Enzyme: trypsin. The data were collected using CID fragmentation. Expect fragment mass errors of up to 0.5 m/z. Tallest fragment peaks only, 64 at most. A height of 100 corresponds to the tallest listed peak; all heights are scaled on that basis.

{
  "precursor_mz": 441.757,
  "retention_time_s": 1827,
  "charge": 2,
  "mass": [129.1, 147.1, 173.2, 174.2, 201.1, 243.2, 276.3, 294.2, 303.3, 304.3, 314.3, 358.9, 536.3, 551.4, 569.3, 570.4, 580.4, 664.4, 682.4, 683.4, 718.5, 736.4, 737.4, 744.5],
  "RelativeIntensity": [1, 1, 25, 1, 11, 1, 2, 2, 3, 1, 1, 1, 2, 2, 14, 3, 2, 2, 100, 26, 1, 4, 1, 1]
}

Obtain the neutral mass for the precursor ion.
881.499 Da = 2 × (m/z − 1.00728).

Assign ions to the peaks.
a2 173.2
b2 201.1
y3 303.3
y5 569.3
y5 13C 570.4
b5 580.4
y6-H2O 664.4
y6 682.4
y6 13C 683.4
b7 736.4
b7 13C 737.4

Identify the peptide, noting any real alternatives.
TVLEHGVK [confident]

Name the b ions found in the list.
b2, b5 and b7.

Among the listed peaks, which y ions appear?
y3, y5 and y6.

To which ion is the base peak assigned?
The signal at m/z 682.4 is annotated y6: the last 6 residues (LEHGVK), charge 1+.